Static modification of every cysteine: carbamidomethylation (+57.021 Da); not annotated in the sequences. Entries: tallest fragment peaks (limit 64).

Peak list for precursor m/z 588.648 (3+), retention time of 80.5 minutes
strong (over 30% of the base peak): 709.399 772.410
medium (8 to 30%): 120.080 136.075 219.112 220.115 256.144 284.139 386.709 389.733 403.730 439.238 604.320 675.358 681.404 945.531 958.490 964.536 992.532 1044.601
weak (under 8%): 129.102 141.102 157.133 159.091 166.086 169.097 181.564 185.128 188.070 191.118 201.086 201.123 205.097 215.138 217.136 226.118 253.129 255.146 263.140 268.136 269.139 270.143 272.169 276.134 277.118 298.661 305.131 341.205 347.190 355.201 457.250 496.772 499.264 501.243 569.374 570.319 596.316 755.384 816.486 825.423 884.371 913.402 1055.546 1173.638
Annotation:
272.169	y2
604.320	y5
675.358	y6
772.410	y7
386.709	y7++
958.490	y8
1055.546	y9
499.264	b5
596.316	b6
298.661	b6++
709.399	b7
355.201	b7++
403.730	b8++
992.532	b9
496.772	b9++
255.146	y2-NH3
755.384	y7-NH3
681.404	a7
964.536	a9
141.102	internal-PA-CO
169.097	internal-PA
205.097	internal-GF
226.118	internal-QP
256.144	internal-PW-CO
276.134	internal-FQ
284.139	internal-PW
501.243	internal-PAGFQ
120.080	immonium F
159.091	immonium W
Putative IDs:
1. SPRTGPLPWPAGFQPR	0.98
Formula: C82H122N24O20
Bond coverage: 8 of 15
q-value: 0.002
Protein match: Lethal(2) giant larvae protein homolog 1 (LLGL1, Q15334)
Position in protein: 575-590
Protein's organism: Homo sapiens
Measured neutral mass: 1762.922 Da
Termini: one end was not made by the enzyme
Order not shown by the fragments: S1-G5, G12-Q14, P15-R16

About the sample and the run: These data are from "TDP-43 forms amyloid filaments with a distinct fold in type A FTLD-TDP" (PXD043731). Source organism: Homo sapiens. For digestion, chymotrypsin was used. Peptides were fragmented with HCD and the spectra were recorded on Orbitrap Eclipse.